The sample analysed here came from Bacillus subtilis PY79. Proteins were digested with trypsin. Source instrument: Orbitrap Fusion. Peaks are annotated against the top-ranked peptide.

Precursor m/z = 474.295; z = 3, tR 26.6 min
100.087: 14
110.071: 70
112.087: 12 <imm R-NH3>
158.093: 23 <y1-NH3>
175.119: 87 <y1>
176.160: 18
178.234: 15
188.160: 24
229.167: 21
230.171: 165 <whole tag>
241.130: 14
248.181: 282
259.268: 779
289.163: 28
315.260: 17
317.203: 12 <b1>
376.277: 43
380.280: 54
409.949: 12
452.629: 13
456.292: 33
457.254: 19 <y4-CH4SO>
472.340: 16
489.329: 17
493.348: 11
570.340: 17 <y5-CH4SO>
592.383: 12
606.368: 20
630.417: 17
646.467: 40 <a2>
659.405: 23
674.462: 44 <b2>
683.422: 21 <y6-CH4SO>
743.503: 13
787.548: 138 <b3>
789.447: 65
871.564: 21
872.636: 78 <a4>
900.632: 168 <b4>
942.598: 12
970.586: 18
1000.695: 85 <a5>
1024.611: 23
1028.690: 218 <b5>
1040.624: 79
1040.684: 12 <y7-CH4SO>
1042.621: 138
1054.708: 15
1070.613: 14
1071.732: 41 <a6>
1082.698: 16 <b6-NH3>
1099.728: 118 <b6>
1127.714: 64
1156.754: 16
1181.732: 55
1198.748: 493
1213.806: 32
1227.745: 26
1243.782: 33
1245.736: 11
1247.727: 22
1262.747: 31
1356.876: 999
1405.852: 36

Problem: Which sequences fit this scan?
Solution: (tmt)-SK(tmt)IIQAM(ox)R, 99%